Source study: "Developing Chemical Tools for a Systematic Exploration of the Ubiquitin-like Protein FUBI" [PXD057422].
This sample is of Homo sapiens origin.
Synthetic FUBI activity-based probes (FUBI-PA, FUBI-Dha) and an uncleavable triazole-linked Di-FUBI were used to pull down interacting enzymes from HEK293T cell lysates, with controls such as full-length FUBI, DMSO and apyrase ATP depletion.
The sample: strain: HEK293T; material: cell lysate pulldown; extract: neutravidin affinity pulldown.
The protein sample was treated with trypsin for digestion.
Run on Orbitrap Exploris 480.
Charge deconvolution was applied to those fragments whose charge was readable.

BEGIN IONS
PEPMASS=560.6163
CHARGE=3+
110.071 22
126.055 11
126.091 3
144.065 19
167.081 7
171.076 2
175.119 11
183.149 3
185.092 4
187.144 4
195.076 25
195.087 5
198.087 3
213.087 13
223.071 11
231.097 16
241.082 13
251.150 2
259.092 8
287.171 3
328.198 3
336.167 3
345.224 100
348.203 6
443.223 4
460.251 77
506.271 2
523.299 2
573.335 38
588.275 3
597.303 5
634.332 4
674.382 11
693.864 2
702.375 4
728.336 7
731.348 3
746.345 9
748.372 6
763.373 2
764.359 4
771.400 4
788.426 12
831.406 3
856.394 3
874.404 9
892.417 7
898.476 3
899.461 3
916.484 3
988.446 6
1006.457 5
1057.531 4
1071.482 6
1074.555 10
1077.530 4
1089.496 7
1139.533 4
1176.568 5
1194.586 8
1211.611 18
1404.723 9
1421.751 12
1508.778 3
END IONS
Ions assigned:
175.119  y1 +R
345.224  y3 +GL
573.335  y5 +LD
287.171  y5++
597.303  b4
328.198  y3-NH3
1089.496  b9-H2O
110.071  immonium H
Assignment: RRM(+15.99)HDLND(-18.01)ALDGLR
Chance of being right: 15%
Close rivals: RRM(+15.99)HD(-18.01)LNDALDGLR, 15%